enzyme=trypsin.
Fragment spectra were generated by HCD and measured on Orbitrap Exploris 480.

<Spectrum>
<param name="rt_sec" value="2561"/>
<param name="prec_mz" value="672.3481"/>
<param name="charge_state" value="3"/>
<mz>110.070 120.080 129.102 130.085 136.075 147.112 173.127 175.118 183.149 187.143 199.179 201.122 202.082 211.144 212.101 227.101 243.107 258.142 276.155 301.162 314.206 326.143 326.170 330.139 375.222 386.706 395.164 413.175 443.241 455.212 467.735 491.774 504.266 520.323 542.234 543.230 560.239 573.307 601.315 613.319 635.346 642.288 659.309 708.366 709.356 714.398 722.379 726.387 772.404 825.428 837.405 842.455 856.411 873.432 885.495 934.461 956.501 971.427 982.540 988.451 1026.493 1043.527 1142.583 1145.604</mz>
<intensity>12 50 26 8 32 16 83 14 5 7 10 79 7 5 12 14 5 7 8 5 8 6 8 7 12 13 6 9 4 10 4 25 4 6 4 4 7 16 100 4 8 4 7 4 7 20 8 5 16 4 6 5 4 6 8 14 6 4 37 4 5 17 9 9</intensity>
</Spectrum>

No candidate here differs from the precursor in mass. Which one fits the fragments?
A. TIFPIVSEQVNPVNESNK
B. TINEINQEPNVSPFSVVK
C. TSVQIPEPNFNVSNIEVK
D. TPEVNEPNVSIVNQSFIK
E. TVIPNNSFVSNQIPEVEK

Answer: E (TVIPNNSFVSNQIPEVEK). Compare the matched b and y ions: 1 for A, 2 for B, 2 for C, 1 for D and 14 for E.

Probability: 0.99
Peak identities: 147.11 = y1; 276.16 = y2; 375.22 = y3; 504.27 = y4; 601.32 = y5; 301.16 = y5^2; 714.40 = y6; 842.46 = y7; 956.50 = y8; 1043.53 = y9; 1142.58 = y10; 201.12 = b2; 314.21 = b3; 873.43 = b8; 129.10 = y1-H2O; 130.09 = y1-NH3; 258.14 = y2-H2O; 825.43 = y7-NH3; 1026.49 = y9-NH3; 708.37 = b7-H2O; 709.36 = b7-NH3; 856.41 = b8-NH3; 173.13 = a2; 183.15 = int(IP-CO); 202.08 = int(NS); 211.14 = int(IP); 212.10 = int(PN); 227.10 = int(PE); 243.11 = int(NQ); 326.14 = int(PNN); 326.17 = int(PEV); 330.14 = int(SNQ); 413.18 = int(PNNS); 455.21 = int(PEVE); 560.24 = int(PNNSF); 659.31 = int(PNNSFV); 120.08 = immonium F